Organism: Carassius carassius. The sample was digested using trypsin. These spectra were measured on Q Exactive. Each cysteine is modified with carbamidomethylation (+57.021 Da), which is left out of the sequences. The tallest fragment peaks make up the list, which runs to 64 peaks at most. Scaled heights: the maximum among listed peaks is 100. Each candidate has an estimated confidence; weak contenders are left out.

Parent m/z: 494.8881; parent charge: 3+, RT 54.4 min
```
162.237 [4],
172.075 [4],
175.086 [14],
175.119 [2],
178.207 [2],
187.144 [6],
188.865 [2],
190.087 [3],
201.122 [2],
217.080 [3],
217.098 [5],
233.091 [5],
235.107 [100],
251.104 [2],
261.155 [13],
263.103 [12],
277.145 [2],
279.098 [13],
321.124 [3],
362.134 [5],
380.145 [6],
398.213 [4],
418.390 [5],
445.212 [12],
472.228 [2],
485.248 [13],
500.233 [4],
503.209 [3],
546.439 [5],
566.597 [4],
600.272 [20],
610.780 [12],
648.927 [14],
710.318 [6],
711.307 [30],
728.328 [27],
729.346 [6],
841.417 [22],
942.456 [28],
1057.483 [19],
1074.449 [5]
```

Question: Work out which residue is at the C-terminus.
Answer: Lysine, K.

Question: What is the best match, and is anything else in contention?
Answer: DFYDTLQDSHNK (high)

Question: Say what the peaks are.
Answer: 217.080 -> DT internal; 235.107 -> a2; 251.104 -> YD-28 internal; 261.155 -> y2; 263.103 -> b2; 279.098 -> YD internal; 362.134 -> YDT-18 internal; 380.145 -> YDT internal; 398.213 -> y3; 485.248 -> y4; 600.272 -> y5; 610.780 -> y10^2+; 710.318 -> y6-18; 711.307 -> y6-17; 728.328 -> y6; 841.417 -> y7; 942.456 -> y8; 1057.483 -> y9

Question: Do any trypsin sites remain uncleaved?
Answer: Missed sites: 0.

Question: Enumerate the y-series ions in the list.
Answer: y2, y3, y4, y5, y6, y7, y8, y9 and y10.

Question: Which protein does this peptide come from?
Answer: Poly [ADP-ribose] polymerase (LOC113119190, A0A6P6RES5, Carassius auratus), residues 1001 to 1012 (other genes whose proteins hold it: 1).

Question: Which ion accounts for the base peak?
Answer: The identity of the m/z 235.107 peak is a2: the first 2 residues (DF), charge 1+, minus CO.